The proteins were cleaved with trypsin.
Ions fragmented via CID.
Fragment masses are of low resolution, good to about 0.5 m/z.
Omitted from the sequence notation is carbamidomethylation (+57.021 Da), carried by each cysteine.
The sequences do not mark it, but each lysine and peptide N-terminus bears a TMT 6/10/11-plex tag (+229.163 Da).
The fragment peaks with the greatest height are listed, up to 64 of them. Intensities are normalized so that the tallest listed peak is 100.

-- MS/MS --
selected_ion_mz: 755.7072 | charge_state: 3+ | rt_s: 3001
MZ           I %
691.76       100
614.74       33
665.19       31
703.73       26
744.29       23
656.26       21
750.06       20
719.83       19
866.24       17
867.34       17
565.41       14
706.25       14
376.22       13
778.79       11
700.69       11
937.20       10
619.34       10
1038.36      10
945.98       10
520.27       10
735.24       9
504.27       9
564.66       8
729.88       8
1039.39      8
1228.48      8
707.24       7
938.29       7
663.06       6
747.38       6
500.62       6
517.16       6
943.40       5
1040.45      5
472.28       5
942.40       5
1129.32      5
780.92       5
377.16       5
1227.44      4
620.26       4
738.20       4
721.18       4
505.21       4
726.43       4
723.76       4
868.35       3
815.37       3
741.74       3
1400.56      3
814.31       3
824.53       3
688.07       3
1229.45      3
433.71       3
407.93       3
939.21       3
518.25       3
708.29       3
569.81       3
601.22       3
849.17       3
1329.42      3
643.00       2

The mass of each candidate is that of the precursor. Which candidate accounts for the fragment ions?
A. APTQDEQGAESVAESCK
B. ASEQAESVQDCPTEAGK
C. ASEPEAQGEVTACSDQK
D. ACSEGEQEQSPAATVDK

Choice C (ASEPEAQGEVTACSDQK). Per candidate, the matched b and y ions number 4 for A, 5 for B, 15 for C and 2 for D.

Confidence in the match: 99%
Fragment annotation: y1 376.22, y1 13C 377.16, y5^2 433.71, y2 504.27, b3 517.16, b9^2 564.66, y3-18 601.22, b10^2 614.74, y3 619.34, y3 13C 620.26, b11-18^2 or b11-17^2 656.26, b11^2 665.19, b12-18^2 691.76, b12^2 700.69, y4 706.25, y4 13C 707.24, y11^2 726.43, b6 814.31, y5 866.24, y6 937.20, y6 13C 938.29, b7 942.40, y7 1038.36, y7 13C 1039.39, b10 1227.44